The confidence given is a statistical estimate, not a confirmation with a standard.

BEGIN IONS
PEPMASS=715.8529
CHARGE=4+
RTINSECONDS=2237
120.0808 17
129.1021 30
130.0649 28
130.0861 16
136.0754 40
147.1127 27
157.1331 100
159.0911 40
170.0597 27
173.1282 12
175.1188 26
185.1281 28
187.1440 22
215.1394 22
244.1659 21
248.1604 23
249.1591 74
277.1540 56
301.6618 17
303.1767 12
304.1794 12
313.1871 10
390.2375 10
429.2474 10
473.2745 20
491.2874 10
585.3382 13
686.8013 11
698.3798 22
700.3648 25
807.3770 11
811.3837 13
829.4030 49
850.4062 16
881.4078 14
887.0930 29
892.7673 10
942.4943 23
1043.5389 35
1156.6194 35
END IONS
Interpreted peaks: [(129.1021, "y1-H2O+"), (130.0861, "y1-NH3+"), (147.1127, "y1+"), (157.1331, "a2+"), (185.1281, "b2+"), (248.1604, "y2+"), (313.1871, "b3+"), (686.8013, "b12++"), (807.3770, "b14++"), (892.7673, "y23+++")]
Sequence: ALQEAHQQTLDDLQAEEDKVNTLTK and a sodium ion in place of a proton (+21.982 Da), position not fixed by the fragments - 0.40
Measured neutral mass: 2859.382 Da

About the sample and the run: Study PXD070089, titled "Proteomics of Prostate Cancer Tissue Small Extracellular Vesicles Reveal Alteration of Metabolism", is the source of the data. The sample originates from Mus musculus. Recorded for this sample: material: prostate tissue small extracellular vesicles; extract: ultracentrifugation with iodixanol density cushion. The proteins were cleaved with trypsin. Tandem mass spectra were obtained on Q Exactive HF by means of HCD fragmentation.